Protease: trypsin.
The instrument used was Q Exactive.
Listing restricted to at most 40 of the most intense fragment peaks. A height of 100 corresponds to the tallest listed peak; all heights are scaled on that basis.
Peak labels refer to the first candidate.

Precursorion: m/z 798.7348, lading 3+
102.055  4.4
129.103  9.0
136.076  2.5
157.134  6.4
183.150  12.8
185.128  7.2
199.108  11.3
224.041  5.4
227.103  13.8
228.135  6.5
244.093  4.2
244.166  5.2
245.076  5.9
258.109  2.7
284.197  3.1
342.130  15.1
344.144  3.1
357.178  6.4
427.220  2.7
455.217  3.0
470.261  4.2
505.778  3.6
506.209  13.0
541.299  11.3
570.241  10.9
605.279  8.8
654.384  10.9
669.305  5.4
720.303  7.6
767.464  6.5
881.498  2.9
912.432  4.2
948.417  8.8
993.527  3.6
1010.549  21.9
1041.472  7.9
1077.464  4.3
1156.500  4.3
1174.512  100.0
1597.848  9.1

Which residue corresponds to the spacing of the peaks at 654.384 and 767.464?
Here the gap is 113.080, a match for leucine or isoleucine (L/I) with its residue mass of 113.084.

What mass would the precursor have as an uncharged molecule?
Applying (m/z − 1.00728) × 3 yields 2393.183 Da.

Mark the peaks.
y4+	506.21
y5+	605.28
y6+	720.30
y8+	948.42
y9+	1077.46
y10+	1174.51
b2+	185.13
b3+	284.20
b5+	541.30
b6+	654.38
b7+	767.46
b9+	1010.55
y2-H2O+	245.08
y10-H2O+	1156.50
b9-NH3+	993.53
a2+	157.13
internal-EP-CO	199.11
internal-EP	227.10
internal-VQ	228.14
internal-NE	244.09
internal-QE	258.11
internal-PED	342.13
internal-DID	344.14
internal-VQE	357.18
internal-IPED	455.22
internal-LVQE	470.26
internal-PEDID	570.24
internal-PEDIDV	669.31
imm. E	102.06

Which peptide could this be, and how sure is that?
ALVQEILNEPIPEDIDVKDED
Assignment confidence: confident

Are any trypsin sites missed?
1, after K18.